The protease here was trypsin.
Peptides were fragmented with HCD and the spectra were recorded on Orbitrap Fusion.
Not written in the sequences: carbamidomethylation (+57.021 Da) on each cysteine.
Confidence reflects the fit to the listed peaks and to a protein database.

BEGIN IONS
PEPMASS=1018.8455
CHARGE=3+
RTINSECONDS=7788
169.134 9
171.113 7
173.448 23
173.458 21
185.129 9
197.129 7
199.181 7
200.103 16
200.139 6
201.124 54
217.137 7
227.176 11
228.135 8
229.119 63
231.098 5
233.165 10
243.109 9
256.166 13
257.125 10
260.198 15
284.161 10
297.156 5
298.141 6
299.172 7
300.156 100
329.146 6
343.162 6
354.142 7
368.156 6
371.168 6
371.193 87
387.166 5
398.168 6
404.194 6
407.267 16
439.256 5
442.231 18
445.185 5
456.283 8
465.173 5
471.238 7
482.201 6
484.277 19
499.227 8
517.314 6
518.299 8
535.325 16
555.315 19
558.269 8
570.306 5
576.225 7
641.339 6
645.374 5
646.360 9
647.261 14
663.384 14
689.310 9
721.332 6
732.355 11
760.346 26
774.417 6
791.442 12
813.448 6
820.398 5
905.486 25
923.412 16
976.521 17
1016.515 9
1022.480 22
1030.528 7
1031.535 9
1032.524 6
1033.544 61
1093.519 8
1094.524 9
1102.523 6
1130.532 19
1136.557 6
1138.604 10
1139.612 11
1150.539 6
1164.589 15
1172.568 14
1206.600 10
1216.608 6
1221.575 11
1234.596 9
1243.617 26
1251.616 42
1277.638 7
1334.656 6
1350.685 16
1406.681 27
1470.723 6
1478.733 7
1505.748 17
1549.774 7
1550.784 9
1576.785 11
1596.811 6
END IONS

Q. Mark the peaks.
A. 260.198 = y2; 407.267 = y3; 535.325 = y4; 663.384 = y5; 791.442 = y6; 905.486 = y7; 976.521 = y8; 1033.544 = y9; 1164.589 = y10; 1251.616 = y11; 1350.685 = y12; 1478.733 = y13; 1549.774 = y14; 1031.535 = y18(2+); 229.119 = b2; 300.156 = b3; 371.193 = b4; 484.277 = b5; 555.315 = b6; 1130.532 = b11; 1243.617 = b12; 1406.681 = b13; 1505.748 = b14; 1576.785 = b15; 517.314 = y4-H2O; 518.299 = y4-NH3; 646.360 = y5-NH3; 774.417 = y6-NH3; 1016.515 = y9-NH3; 1234.596 = y11-NH3; 201.124 = a2; 456.283 = a5; 171.113 = int(VA); 185.129 = int(LA); 200.103 = int(AQ); 200.139 = int(QV-CO); 228.135 = int(QV); 243.109 = int(NQ); 256.166 = int(LAA); 257.125 = int(QQ); 299.172 = int(VAQ); 371.168 = int(NQQ); 404.194 = int(QQF); 445.185 = int(SYGH); 471.238 = int(YGHI); 499.227 = int(NQQQ); 1550.784 = y14 iso1

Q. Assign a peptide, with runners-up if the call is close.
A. DLAAIAMSYGHIYVAQVSMGANQQQFIK
ID confidence: 99%

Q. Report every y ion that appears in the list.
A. y2, y3, y4, y5, y6, y7, y8, y9, y10, y11, y12, y13, y14 and y18.

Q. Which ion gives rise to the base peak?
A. The signal at m/z 300.156 is annotated b3: the first 3 residues (DLA), charge 1+.